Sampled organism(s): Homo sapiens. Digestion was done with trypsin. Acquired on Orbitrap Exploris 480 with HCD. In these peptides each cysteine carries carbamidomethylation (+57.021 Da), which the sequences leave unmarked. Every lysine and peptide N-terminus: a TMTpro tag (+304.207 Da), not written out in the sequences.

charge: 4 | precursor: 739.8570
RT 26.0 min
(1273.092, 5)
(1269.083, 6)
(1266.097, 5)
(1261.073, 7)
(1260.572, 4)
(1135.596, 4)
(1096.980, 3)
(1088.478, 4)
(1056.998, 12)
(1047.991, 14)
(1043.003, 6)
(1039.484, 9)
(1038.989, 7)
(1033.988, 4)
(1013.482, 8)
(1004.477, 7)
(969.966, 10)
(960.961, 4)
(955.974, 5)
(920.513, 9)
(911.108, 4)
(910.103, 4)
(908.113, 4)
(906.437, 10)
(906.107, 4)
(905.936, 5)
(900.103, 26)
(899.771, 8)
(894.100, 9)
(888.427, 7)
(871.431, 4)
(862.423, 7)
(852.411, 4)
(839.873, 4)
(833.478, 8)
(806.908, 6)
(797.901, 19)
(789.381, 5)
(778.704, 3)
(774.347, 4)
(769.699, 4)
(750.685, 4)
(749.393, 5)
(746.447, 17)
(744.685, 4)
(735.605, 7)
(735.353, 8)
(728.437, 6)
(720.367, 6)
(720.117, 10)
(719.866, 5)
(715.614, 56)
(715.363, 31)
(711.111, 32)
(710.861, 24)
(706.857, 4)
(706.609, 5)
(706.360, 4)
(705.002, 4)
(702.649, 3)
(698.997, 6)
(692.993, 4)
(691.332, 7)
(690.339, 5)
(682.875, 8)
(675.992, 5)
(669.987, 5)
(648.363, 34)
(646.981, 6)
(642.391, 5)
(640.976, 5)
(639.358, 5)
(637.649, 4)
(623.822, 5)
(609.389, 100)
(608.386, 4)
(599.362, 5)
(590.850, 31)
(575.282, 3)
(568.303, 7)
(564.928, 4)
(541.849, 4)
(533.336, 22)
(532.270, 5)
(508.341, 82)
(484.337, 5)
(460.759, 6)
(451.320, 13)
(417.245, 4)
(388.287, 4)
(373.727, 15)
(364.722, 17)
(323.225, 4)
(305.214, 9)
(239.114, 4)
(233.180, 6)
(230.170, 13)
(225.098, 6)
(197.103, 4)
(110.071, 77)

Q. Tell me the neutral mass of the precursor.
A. Result 2955.399 Da; calc: (m/z − 1.00728) × 4.

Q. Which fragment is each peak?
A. y1 = 451.320; y2 = 508.341; y3 = 609.389; y4 = 746.447; y4++ = 373.727; y5 = 833.478; y5++ = 417.245; y6 = 920.513; y6++ = 460.759; y8 = 1135.596; y8++ = 568.303; y10++ = 690.339; b4++ = 533.336; b5++ = 590.850; b6++ = 648.363; b8++ = 789.381; b9+++ = 564.928; y4-H2O = 728.437; y4-H2O++ = 364.722; y9-H2O++ = 623.822; y13-H3PO4++ = 839.873; b6-H2O++ = 639.358; b7-H3PO4++ = 682.875; b9-H3PO4++ = 797.901; b10-H3PO4++ = 862.423; b11-H3PO4++ = 905.936; b12-H3PO4++ = 969.966; b13-H3PO4++ = 1013.482; b14-H3PO4++ = 1056.998; b14-H2O++ = 1096.980; parent-H3PO4++++ = 715.363; parent-H2O++++ = 735.353; parent-NH3++++ = 735.605; int. SH-CO = 197.103; int. SH = 225.098; int. HT = 239.114; Imm-H = 110.071; intact tag = 305.214; parent-H3PO4++++ iso1 = 715.614; b11-H3PO4++ iso1 = 906.437

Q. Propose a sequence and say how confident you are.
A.
* GRKDDDS[Phospho]DDESQSSHTGK [0.98]

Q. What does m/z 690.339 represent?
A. You are looking at y10++ at m/z 690.339, which corresponds to the last 10 residues (DESQSSHTGK), charge 2+.

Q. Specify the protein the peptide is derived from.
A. E3 UFM1-protein ligase 1 (UFL1, O94874), residues 452 to 469.

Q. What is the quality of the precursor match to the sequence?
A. The calculated m/z comes out at 739.8580, for an error of -1.3 ppm.